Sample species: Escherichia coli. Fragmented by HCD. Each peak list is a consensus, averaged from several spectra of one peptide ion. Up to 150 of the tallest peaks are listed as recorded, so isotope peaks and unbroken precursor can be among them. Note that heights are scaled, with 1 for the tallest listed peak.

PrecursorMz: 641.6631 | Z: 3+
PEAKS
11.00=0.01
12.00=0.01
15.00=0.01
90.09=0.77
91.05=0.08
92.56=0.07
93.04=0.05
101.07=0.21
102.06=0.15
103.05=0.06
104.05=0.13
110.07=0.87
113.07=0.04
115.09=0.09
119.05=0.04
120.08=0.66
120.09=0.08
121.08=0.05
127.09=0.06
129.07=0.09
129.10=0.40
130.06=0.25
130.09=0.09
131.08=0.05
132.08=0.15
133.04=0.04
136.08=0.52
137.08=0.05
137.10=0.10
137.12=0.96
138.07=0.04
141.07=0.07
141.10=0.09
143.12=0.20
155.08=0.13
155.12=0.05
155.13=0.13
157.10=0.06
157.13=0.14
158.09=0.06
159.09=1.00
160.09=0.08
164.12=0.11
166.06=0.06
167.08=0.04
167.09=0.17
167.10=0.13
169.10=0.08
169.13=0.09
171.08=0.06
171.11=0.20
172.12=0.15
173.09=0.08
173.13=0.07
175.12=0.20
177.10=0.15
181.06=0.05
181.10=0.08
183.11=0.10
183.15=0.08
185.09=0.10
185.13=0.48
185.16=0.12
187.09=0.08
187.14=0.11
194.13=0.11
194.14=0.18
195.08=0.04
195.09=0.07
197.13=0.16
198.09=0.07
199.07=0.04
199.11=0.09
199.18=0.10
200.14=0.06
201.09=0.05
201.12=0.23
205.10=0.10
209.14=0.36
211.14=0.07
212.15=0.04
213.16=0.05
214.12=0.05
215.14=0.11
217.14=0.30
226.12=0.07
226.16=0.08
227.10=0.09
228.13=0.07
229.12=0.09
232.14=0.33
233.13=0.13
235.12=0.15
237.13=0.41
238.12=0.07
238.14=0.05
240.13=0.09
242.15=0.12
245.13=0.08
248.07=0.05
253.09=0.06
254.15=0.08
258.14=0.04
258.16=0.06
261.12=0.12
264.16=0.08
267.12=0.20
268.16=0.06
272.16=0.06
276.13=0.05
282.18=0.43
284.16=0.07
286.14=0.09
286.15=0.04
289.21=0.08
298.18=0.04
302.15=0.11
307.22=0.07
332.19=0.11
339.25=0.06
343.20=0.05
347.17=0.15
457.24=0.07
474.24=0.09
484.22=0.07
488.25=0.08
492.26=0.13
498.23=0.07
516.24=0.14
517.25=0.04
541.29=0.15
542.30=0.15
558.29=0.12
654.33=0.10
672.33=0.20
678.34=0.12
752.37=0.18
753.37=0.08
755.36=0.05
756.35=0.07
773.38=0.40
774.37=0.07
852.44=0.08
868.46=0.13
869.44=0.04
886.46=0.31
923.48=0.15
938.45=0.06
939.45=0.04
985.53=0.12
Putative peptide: HVPGTPYWVITNTNTGR(+10)
Confidence in the match: 0.99
PTMs: a heavy SILAC label on R17 | Calculated monoisotopic mass: 1921.9674 Da | Matched intensity: 31% | Bond coverage: 12 of 16 | Protein: Negative modulator of initiation of replication (seqA, P0AFY8) | Location: 139-155 | Organism: Escherichia coli | Order not fixed by the main ion series: H1-V2, P3-T5, P6-Y7
Assignments: 159.09 (imm W), 110.07 (imm H), 136.08 (imm Y), 185.13 (y1), 237.13 (b2), 773.38 (y7), 209.14 (a2), 886.46 (y8), 672.33 (y6), 752.37 (b7), 516.24 (internal-PGTPY), 868.46 (y8-H2O), 492.26 (b5), 985.53 (y9), 558.29 (y5), 242.15 (y2), 474.24 (b5-H2O), 160.09 (imm W isotope), 254.15 (internal-VPG), 753.37 (b7 isotope), 774.37 (y7 isotope), 756.35 (y7-NH3), 457.24 (y4), 938.45 (b8), 137.08 (imm Y isotope), 755.36 (y7-H2O), 238.14 (b2 isotope), 343.20 (y3), 517.25 (internal-PGTPY isotope), 869.44 (y8-NH3), 939.45 (b8 isotope), 286.15 (b6-H2O++)